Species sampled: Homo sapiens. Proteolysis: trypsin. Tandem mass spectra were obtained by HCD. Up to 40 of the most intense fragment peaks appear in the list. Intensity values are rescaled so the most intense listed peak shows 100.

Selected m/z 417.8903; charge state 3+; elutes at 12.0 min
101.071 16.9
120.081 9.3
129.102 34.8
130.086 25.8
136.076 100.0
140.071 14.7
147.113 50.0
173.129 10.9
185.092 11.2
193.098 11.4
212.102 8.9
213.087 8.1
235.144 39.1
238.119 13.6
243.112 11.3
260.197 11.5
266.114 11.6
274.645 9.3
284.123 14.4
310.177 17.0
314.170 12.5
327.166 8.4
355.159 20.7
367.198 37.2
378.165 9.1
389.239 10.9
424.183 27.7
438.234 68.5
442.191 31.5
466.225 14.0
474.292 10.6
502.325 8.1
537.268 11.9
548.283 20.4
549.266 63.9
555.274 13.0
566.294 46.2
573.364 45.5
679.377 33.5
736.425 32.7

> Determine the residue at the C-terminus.
Lysine [K].

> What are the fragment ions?
147.11 = y1 +K; 310.18 = y2 +Y; 367.20 = y3 +G; 438.23 = y4 +A; 566.29 = y5 +Q; 679.38 = y6 +L; 129.10 = y1-H2O; 130.09 = y1-NH3; 549.27 = y5-NH3; 213.09 = b2-H2O; 284.12 = b3-H2O; 355.16 = b4-H2O; 442.19 = b5-H2O; 555.27 = b6-H2O; 101.07 = immonium Q; 136.08 = immonium Y

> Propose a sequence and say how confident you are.
ETAASLLQAGYK
Est. probability: 0.99

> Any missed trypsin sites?
None.